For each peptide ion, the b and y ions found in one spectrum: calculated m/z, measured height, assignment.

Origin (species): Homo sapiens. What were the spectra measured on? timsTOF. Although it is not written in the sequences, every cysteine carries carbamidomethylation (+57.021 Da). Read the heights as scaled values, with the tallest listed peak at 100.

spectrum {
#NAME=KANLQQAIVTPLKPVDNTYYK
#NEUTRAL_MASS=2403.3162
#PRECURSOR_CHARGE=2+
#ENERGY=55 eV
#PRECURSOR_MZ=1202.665
# Product m/z;I [%];Annotation
427.2664;100;b4
574.2872;56;y4
683.3835;71;b6
688.3301;9;y5
754.4206;29;b7
966.5731;26;b9
999.4782;40;y8
1067.6207;60;b10
1127.5731;55;y9
}

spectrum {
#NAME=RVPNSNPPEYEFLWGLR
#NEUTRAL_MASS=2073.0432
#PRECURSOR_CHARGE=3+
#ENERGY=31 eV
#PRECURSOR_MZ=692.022
# Product m/z;I [%];Annotation
345.2245;72;y3
531.3038;88;y4
554.3045;68;b5
577.7831;78;b10++
642.3044;60;b11++
644.3879;72;y5
668.3475;100;b6
703.8588;92;y11++
715.8386;56;b12++
765.4002;83;b7
791.4563;26;y6
920.4988;33;y7
991.4955;41;b9
1083.5621;8;y8
1212.6047;8;y9
1283.6014;33;b11
}

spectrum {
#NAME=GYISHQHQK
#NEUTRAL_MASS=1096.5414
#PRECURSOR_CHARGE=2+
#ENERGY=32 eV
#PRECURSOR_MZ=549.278
# Product m/z;I [%];Annotation
334.1761;55;b3
412.2303;70;y3
421.2082;78;b4
540.2889;70;y4
558.2671;35;b5
677.3478;59;y5
686.3256;50;b6
764.3798;97;y6
823.3846;46;b7
877.4639;100;y7
}

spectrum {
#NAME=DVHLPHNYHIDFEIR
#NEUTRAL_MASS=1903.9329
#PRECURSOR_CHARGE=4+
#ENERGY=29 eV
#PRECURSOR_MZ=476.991
# Product m/z;I [%];Annotation
288.2030;47;y2
352.1616;72;b3
417.2456;25;y3
465.2456;100;b4
546.7773;67;y8++
562.2984;24;b5
564.3140;77;y4
603.7988;46;y9++
672.3282;48;y10++
679.3409;42;y5
720.8546;37;y11++
777.3966;24;y12++
792.4250;55;y6
813.4002;56;b7
929.4839;41;y7
976.4636;15;b8
1206.5902;13;y9
}

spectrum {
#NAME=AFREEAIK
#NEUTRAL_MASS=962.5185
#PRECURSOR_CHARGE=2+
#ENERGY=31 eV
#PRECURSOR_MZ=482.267
# Product m/z;I [%];Annotation
219.1128;3;b2
260.1969;3;y2
331.2340;3;y3
375.2139;5;b3
460.2766;1;y4
504.2565;6;b4
589.3192;3;y5
633.2991;59;b5
704.3362;100;b6
745.4203;6;y6
817.4203;27;b7
892.4887;2;y7
}

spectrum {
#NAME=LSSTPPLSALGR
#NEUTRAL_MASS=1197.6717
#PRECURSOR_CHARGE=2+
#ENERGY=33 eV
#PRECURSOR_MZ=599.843
# Product m/z;I [%];Annotation
201.1234;43;b2
503.2936;62;y5
713.4304;40;y7
810.4832;100;y8
911.5309;96;y9
998.5629;63;y10
}

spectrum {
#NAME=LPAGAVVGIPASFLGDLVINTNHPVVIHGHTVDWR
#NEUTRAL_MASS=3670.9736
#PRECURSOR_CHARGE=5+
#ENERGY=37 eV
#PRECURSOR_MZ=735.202
# Product m/z;I [%];Annotation
361.1983;69;y2
410.2398;88;b5
509.3082;58;b6
665.3981;84;b8
708.3807;100;y12++
778.4822;63;b9
813.4002;66;y6
884.4555;88;y15++
1047.5532;84;y18++
1190.1195;38;y21++
}

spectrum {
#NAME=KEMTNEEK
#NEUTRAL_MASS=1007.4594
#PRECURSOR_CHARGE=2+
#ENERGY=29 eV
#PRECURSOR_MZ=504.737
# Product m/z;I [%];Annotation
258.1448;100;b2
389.1853;90;b3
519.2409;92;y4
604.2759;58;b5
620.2886;90;y5
733.3185;43;b6
751.3291;61;y6
862.3611;90;b7
880.3717;78;y7
}

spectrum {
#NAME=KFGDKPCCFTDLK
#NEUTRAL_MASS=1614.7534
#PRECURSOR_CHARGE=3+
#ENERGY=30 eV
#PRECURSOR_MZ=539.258
# Product m/z;I [%];Annotation
260.1969;58;y2
276.1707;87;b2
448.2191;53;b4
584.7781;100;y9++
623.3399;18;y5
670.8023;97;y11++
678.7892;90;b11++
744.3365;60;y12++
943.4012;39;y7
1040.4540;31;y8
}

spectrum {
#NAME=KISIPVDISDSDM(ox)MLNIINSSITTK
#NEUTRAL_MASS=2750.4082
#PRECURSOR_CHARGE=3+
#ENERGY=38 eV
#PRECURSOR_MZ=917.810
# Product m/z;I [%];Annotation
442.3024;51;b4
549.3243;45;y5
602.3508;39;y11++
635.8299;51;b12++
638.4236;48;b6
709.3476;68;b13++
750.3992;45;y7
774.8679;37;b14++
798.9022;49;y14++
831.4099;59;b15++
863.4833;100;y8
944.9734;59;b17++
953.5666;27;b9
976.5673;9;y9
1090.6102;72;y10
1155.5638;29;y21++
}

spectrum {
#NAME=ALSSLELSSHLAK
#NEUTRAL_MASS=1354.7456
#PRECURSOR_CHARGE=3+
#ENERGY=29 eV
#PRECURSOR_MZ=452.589
# Product m/z;I [%];Annotation
218.1499;85;y2
331.2340;68;y3
378.2242;41;y7++
442.7455;100;y8++
468.2929;37;y4
555.3250;47;y5
642.3569;88;y6
755.4410;68;y7
884.4836;34;y8
997.5677;35;y9
}

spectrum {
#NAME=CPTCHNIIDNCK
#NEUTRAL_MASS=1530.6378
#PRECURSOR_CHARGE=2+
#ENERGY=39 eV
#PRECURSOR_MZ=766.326
# Product m/z;I [%];Annotation
307.1435;42;y2
421.1864;88;y3
536.2133;60;y4
649.2974;100;y5
762.3815;22;y6
770.2709;53;b6
876.4244;17;y7
883.3549;57;b7
996.4390;48;b8
1111.4659;58;b9
1173.5139;18;y9
}

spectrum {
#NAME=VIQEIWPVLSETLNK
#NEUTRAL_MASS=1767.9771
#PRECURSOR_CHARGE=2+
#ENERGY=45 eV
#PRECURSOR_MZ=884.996
# Product m/z;I [%];Annotation
341.2183;28;b3
374.2398;26;y3
470.2609;100;b4
475.2875;24;y4
583.3450;26;b5
604.3301;15;y5
691.3621;30;y6
769.4243;54;b6
804.4462;33;y7
903.5146;24;y8
1000.5673;48;y9
1186.6466;25;y10
1299.7307;6;y11
1428.7733;6;y12
1556.8319;3;y13
}